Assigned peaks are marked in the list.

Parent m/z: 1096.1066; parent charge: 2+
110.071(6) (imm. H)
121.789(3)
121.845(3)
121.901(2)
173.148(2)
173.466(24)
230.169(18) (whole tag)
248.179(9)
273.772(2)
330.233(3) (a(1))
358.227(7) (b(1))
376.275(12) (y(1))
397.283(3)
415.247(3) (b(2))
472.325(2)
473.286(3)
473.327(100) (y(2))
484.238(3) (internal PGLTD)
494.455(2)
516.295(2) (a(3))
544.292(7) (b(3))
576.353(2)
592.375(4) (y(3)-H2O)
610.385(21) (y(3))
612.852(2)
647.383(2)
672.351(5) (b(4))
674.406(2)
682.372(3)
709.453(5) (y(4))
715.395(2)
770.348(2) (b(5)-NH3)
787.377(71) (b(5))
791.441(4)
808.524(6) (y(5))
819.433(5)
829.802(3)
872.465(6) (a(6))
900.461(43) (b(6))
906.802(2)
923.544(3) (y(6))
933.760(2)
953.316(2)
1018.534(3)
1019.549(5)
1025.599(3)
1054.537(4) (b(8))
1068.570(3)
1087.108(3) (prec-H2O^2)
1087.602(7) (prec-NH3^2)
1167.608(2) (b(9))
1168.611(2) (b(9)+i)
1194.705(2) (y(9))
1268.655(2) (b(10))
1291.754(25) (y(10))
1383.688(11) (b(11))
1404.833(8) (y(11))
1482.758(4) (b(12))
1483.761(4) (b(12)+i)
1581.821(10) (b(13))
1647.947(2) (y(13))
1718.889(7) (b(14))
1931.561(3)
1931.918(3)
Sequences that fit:
#1 (tmt)-QGEQDIPGLTDVVHPK(tmt) | secure, 99%
PTMs: a TMT 6/10/11-plex tag on the N-terminus and a TMT 6/10/11-plex tag on K16; Formula: C91[13C]8H161N23[15N]2O30; Monoisotopic mass: 2190.2050 Da; Error: -2.9 ppm; Bonds covered: 15 of 15; From protein: 40S ribosomal protein S6 (CTHT_0005340, G0RY43); Location: 116-131; Protein's organism: Chaetomium thermophilum; Order not shown by the fragments: none

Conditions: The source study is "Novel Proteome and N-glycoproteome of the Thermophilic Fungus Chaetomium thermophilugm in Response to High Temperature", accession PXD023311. The material is from Thermochaetoides thermophila. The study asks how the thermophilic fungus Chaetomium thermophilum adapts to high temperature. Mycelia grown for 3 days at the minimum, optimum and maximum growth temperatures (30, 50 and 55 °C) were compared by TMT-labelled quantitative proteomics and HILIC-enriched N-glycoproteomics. Protease: trypsin. The instrument in this experiment was Q Exactive Plus; ions were fragmented by HCD.